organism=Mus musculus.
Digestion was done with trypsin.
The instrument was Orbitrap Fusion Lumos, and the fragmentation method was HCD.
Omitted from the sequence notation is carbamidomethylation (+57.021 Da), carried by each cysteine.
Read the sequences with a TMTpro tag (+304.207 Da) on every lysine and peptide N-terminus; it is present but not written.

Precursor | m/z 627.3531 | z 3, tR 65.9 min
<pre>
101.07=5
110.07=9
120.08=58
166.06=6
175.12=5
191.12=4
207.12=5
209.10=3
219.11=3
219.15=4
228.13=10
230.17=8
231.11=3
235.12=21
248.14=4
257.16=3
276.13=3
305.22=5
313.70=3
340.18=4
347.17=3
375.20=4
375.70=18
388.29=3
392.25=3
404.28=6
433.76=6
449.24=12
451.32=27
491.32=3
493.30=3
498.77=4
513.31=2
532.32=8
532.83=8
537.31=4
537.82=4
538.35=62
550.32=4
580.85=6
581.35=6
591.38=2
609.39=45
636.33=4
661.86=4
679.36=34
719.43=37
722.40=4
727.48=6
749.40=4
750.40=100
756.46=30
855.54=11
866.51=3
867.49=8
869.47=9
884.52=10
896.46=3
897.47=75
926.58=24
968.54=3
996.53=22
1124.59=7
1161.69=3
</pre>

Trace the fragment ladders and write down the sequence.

With a charge of 3+, the precursor at m/z 627.3531 amounts to 1879.037 Da as a neutral molecule.

Here is the y series, read from the C-terminus and starting from water plus a proton (19.018):
y1 451.32: +432.30 = K(+304.21)
y2 538.35: +87.03 = S
y3 609.39: +71.04 = A
y4 756.46: +147.07 = F
y5 884.52: +128.06 = Q
Remainder from the last y ion to MH+: 995.52 = an unresolved gap

b ions read from the N-terminal end; the starting point is a proton (1.007):
b1 392.25: +391.24 = S with the terminal +304.21
b2 493.30: +101.05 = T
b3 550.32: +57.02 = G
b4 679.36: +129.04 = E
b5 750.40: +71.04 = A
b6 897.47: +147.07 = F
b7 996.53: +99.06 = V
b8 1124.59: +128.06 = Q

STGEAFVQFASK matches; calculated mass 1879.034 Da.

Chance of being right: 0.99
Peak identities: 750.40 (b5), 897.47 (b6), 538.35 (y2), 120.08 (imm F), 609.39 (y3), 679.36 (b4), 756.46 (y4), 451.32 (y1), 996.53 (b7), 884.52 (y5), 228.13 (int VQ), 869.47 (a6), 867.49 (y5-NH3), 1124.59 (b8), 433.76 (y5-H2O++), 305.22 (intact tag), 101.07 (imm Q), 550.32 (b3), 191.12 (int AF-CO), 248.14 (int QF-CO), 722.40 (a5), 375.20 (int FVQ), 219.11 (int AF), 493.30 (b2), 276.13 (int QF), 392.25 (b1), 347.17 (int QFA), 968.54 (a7), 866.51 (y5-H2O), 591.38 (y3-H2O)